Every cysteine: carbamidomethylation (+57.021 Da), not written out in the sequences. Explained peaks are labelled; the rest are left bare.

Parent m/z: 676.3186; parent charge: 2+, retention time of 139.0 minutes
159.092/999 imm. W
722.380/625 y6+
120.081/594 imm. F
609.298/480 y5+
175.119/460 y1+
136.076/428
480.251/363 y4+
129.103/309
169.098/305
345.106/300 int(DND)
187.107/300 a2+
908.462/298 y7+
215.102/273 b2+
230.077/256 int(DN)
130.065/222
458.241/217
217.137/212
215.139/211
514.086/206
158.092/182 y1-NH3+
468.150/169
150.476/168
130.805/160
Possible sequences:
#1 VDNDWLEAFSR [99%]
Mods: none
Molecular formula: C60H86N16O20
Monoisotopic mass: 1350.6204 Da
Precursor mass error: +1.6 ppm
Explained intensity: 66%
Source protein: Thiamine-monophosphate kinase (thiL, B4EU21)
Organism: Proteus mirabilis

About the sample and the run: The study's record names Candida albicans and Proteus mirabilis HI4320. Recorded for this sample: strain: HI4320; medium: KBM cell culture medium; treatment: none (unconditioned medium); time: 5 h. Digested with trypsin. Tandem mass spectra were obtained on Q Exactive HF.